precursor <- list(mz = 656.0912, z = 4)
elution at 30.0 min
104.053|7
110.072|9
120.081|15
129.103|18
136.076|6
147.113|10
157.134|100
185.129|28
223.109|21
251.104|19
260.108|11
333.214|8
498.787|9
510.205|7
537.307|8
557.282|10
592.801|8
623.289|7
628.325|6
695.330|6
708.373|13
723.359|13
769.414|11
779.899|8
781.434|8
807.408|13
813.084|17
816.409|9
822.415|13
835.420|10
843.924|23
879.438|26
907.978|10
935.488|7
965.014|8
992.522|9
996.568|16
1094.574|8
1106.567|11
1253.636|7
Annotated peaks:
* 157.134 = a2
* 185.129 = b2
* 879.438 = y9
* 843.924 = y17²⁺
* 223.109 = SY-CO internal
* 251.104 = SY internal
* 129.103 = y1-H2O
* 813.084 = y23³⁺
* 120.081 = imm. F
* 822.415 = y8
* 708.373 = y7
* 807.408 = b7
* 1106.567 = y11
* 260.108 = MQ internal
* 907.978 = y18²⁺
* 835.420 = y17-NH3²⁺
* 147.113 = y1
* 110.072 = imm. H
* 992.522 = y10
* 537.307 = y5
* 333.214 = y3
* 510.205 = SYMQ internal
* 1253.636 = y12
* 104.053 = imm. M
* 136.076 = imm. Y
Best match: ALSYMQLKPGAHAFNLGNGNGFSVK (almost certain, 99%)
Elemental formula: C118H181N33O33S | Calculated mass: 2620.3220 Da | Explained intensity: 76% | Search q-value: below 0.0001 | Protein match: UDP-glucose 4-epimerase (galE, Q72CC3) | Residues: 242-266 | Taxon: Nitratidesulfovibrio vulgaris | Observed mass: 2620.336 Da | Stretches of unproven order: A1-L2, S3-L7, P9-A13, G19-N20, G21-F22, S23-V24

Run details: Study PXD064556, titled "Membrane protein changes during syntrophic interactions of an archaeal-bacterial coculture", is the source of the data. Species in the dataset: Nitratidesulfovibrio vulgaris str. Hildenborough and Methanococcus maripaludis S2. The sample: material: whole cells; medium: CCMA medium, anaerobic, 37 °C; time: stationary phase. Enzyme used for proteolysis: trypsin. Mass spectrometer: Orbitrap Exploris 480. Fragmentation method: HCD.